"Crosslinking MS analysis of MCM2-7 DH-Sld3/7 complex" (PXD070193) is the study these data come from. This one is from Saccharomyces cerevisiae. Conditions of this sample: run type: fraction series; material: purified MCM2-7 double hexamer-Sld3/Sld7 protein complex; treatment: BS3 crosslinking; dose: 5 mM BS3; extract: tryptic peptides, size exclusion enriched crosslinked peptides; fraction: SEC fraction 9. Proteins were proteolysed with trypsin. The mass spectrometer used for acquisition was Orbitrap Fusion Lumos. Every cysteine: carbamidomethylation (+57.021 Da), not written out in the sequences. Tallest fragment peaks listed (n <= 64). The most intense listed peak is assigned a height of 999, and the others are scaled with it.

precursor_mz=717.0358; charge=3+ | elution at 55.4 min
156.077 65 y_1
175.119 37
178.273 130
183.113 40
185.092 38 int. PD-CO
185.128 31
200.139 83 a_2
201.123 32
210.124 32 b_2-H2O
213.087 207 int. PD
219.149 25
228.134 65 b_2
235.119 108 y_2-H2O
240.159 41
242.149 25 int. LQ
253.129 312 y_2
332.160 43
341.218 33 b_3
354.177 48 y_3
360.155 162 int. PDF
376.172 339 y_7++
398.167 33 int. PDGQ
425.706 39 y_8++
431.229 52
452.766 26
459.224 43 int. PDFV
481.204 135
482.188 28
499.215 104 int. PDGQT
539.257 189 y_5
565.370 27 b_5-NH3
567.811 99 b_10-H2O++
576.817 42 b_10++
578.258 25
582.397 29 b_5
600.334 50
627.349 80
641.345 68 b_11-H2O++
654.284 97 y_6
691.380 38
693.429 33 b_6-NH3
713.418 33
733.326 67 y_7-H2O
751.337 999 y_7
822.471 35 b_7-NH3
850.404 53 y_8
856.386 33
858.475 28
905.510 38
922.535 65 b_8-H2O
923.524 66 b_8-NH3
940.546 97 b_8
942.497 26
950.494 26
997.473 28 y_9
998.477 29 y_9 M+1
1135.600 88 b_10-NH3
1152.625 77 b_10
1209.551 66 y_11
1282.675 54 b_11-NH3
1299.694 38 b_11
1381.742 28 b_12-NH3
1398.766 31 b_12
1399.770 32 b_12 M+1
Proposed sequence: QVIKLQETPDFVPDGQTPH (confident, 99%)
Monoisotopic mass: 2148.0851 Da | Mass error: +0.2 ppm | Bond coverage: 12 of 18 | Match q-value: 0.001 | Protein: DNA replication licensing factor MCM4 (MCM4, P30665) | Protein's organism: Saccharomyces cerevisiae | Precursor neutral mass: 2148.086 Da | Specificity: one end was not made by the enzyme | Order not shown by the fragments: Q1-V2, K4-L5, Q6-T8, P9-D10, G15-Q16